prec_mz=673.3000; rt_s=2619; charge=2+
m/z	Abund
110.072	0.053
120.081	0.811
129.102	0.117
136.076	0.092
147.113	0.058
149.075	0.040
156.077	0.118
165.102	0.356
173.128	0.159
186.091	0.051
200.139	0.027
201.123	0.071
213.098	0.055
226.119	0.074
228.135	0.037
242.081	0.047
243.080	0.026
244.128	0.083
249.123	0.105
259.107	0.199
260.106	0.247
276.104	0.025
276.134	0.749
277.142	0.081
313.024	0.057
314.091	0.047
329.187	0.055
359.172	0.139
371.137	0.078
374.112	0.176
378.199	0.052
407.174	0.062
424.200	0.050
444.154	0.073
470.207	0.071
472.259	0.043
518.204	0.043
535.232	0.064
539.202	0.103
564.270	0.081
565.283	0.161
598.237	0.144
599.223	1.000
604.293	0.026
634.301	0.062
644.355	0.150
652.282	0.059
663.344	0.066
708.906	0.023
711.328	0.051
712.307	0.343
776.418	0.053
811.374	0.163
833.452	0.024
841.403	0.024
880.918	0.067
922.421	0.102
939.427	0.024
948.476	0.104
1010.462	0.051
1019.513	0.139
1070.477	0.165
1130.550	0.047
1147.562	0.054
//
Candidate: FQMQVLPQ[Deamidated]C[Carbamidomethyl]GH
Reliability: fairly confident, 90%
Not ruled out: none
Elemental formula: C58H88N16O17S2
Error: -7.4 ppm
Matched intensity: 56%
Bond coverage: 7 of 10
Taxon: Homo sapiens
Observed mass: 1344.585 Da
Peak assignments: 110.072 immonium H, 120.081 immonium F, 156.077 y1, 200.139 internal-QV-CO, 213.098 y2, 228.135 internal-QV, 259.107 b2-NH3, 260.106 internal-QM, 276.134 b2, 359.172 internal-MQV, 407.174 b3, 444.154 internal-PQ[Deamidated]C[Carbamidomethyl]G, 472.259 internal-MQVL, 518.204 b4-NH3, 535.232 b4, 599.223 y5, 634.301 b5, 712.307 y6, 811.374 y7, 939.427 y8, 1070.477 y9

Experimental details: Organism: Homo sapiens. These are HCD spectra.